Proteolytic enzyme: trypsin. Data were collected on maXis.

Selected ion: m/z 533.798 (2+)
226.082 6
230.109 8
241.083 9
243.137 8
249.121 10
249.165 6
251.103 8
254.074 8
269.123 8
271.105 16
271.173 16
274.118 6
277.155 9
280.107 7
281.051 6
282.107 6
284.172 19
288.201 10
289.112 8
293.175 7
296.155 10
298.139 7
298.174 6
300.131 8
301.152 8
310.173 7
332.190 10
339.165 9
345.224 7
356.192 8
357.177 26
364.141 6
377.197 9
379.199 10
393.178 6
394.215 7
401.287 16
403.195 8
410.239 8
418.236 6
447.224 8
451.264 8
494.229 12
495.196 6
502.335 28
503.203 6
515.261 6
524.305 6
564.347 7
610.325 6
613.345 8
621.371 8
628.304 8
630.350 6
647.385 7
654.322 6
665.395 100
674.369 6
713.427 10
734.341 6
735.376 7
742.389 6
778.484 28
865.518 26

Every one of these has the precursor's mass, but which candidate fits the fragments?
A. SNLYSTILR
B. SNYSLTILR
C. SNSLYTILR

It's C: SNSLYTILR. Counting the matched b and y ions gives 4 for A, 4 for B and 7 for C.

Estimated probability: 0.99
Ions assigned:
271.105  b3-H2O
271.173  y2-NH3
288.201  y2
289.112  b3
401.287  y3
502.335  y4
647.385  y5-H2O
665.395  y5
778.484  y6
865.518  y7